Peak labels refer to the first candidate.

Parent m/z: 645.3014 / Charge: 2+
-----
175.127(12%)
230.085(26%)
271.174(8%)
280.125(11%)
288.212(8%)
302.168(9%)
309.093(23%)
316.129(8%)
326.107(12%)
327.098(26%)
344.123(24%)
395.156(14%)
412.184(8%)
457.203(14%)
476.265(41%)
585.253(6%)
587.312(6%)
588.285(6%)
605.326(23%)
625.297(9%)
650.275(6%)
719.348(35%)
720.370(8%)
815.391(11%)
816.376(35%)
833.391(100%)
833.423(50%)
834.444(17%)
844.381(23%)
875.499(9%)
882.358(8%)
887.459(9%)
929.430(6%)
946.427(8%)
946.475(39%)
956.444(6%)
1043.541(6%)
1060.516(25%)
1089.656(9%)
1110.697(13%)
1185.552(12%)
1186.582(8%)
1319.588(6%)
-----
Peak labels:
y2-NH3+ 271.174
a3+ 316.129
b3-H2O+ 326.107
b3-NH3+ 327.098
b3+ 344.123
b4+ 457.203
y4+ 476.265
y5-NH3+ 588.285
y6+ 719.348
y7-H2O+ 815.391
y7-NH3+ 816.376
y7+ 833.391
y8-NH3+ 929.430
y8+ 946.475
y9+ 1060.516
Top candidate: DNNINNEGMLR
Estimated confidence: 99%
Mods: none
Precursor mass error: +4.1 ppm
Matched intensity: 52%
Precursor neutral mass: 1288.588 Da
Order not fixed by the main ion series: D1-N2, N6-E7, G8-R11

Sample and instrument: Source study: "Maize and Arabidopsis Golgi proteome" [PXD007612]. Organisms in this study: Arabidopsis thaliana and Zea mays. The study compares the proteomes of ER and Golgi membranes isolated by flotation centrifugation from etiolated maize coleoptiles and young Arabidopsis leaves, focusing on cell wall synthesis enzymes. Maize Golgi membranes were further separated by free-flow electrophoresis into fractions to examine how the proteins are distributed across them. enzyme=trypsin. Instrument: TripleTOF 5600.